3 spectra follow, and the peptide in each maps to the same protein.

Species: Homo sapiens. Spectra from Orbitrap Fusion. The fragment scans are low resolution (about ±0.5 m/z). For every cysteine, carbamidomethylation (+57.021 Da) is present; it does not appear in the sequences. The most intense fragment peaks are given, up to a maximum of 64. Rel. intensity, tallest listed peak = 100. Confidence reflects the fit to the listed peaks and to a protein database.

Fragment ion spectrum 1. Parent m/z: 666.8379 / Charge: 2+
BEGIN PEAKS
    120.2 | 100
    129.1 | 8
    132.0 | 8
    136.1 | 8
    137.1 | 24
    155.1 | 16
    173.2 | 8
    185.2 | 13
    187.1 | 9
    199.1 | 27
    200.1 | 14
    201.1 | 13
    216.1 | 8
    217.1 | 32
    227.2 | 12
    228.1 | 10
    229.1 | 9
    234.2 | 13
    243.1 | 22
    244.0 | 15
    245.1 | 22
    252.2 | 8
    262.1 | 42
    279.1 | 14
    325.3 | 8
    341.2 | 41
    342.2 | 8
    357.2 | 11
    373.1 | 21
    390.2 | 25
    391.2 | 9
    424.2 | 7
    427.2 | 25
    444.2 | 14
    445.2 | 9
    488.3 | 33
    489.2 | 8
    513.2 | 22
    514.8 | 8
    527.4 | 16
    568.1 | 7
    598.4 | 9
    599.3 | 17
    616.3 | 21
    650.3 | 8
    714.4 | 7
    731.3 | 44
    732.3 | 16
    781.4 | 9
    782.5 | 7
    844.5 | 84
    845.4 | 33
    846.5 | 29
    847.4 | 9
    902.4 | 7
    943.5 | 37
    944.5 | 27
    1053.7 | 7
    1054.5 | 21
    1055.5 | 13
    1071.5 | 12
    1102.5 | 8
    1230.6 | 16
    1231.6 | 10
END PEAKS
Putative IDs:
#1 FNQVLDQFGEK[Label:13C(6)15N(2)] 99%
Identified fragments:
844.5 → y7
731.3 → y6
262.1 → b2
341.2 → y3
943.5 → y8
488.3 → y4
944.5 → y8 iso1
390.2 → b3
137.1 → y1-H2O
245.1 → b2-NH3
616.3 → y5
1054.5 → y9-NH3
373.1 → b3-NH3
599.3 → y5-NH3
155.1 → y1
732.3 → y6 iso1
527.4 → y9-H2O++
234.2 → a2
1055.5 → y9-NH3 iso1
1071.5 → y9
391.2 → b3 iso1
489.2 → b4
1053.7 → y9-H2O
714.4 → y6-NH3

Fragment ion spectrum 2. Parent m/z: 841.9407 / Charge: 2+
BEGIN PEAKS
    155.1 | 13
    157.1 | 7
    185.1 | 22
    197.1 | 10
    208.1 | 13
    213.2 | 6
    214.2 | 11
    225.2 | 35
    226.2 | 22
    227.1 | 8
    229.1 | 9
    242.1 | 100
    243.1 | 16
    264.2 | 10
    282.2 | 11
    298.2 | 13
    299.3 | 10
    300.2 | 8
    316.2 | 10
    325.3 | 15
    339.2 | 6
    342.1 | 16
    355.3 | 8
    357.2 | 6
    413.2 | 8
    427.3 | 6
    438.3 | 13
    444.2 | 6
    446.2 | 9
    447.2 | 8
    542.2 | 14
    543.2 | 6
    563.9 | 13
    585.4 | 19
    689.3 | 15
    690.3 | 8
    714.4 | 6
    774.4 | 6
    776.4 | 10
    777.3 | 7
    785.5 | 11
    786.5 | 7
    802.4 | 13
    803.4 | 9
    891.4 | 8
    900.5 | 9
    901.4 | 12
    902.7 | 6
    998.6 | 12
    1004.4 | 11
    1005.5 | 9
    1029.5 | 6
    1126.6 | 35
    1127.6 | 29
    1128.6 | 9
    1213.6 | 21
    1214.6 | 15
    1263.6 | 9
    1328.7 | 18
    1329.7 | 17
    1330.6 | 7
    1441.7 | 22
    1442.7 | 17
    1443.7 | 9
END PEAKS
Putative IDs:
#1 LQLDSPEDAEFIVAK[Label:13C(6)15N(2)] 99%
Identified fragments:
242.1 → b2
225.2 → b2-NH3
1126.6 → y10
1127.6 → y10 iso1
226.2 → y2
1441.7 → y13
1213.6 → y11
585.4 → y5
1328.7 → y12
1329.7 → y12 iso1
1442.7 → y13 iso1
325.3 → y3
1214.6 → y11 iso1
208.1 → y2-H2O
438.3 → y4
563.9 → y10++
155.1 → y1
214.2 → a2
785.5 → y7
776.4 → y14-H2O++
900.5 → y8
355.3 → b3
1029.5 → y9
714.4 → y6

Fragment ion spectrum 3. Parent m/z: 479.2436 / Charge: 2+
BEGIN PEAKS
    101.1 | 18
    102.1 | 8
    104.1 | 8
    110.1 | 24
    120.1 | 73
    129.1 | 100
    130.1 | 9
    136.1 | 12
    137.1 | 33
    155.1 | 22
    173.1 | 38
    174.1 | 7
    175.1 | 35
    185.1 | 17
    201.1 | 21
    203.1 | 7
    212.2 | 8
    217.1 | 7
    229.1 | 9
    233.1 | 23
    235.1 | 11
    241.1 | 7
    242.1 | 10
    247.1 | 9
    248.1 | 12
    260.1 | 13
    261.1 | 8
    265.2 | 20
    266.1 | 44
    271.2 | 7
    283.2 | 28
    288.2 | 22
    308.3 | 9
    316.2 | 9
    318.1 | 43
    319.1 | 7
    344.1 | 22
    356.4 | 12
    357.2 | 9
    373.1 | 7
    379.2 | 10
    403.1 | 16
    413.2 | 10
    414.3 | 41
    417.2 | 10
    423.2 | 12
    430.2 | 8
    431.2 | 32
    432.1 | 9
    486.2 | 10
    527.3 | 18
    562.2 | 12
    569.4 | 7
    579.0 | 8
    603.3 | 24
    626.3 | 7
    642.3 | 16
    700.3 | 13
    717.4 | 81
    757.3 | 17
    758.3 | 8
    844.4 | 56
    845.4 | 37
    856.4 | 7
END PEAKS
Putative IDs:
#1 ISDDLMQK[Label:13C(6)15N(2)] 99%
Identified fragments:
844.4 → y7
266.1 → y2-NH3
414.3 → y3
173.1 → a2
845.4 → y7 iso1
137.1 → y1-H2O
431.2 → b4
283.2 → y2
155.1 → y1
288.2 → a3
201.1 → b2
265.2 → y2-H2O
527.3 → y4
757.3 → y6
642.3 → y5
403.1 → a4
379.2 → y6++
413.2 → b4-H2O
432.1 → b4 iso1
316.2 → b3
758.3 → y6 iso1
104.1 → immonium M

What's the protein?
26S proteasome non-ATPase regulatory subunit 3 (PSMD3, O43242).

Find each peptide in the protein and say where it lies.
ISDDLMQK (187-194), FNQVLDQFGEK (375-385), LQLDSPEDAEFIVAK (426-440).

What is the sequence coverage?
Residue count: 34 covered of 534 total (6%).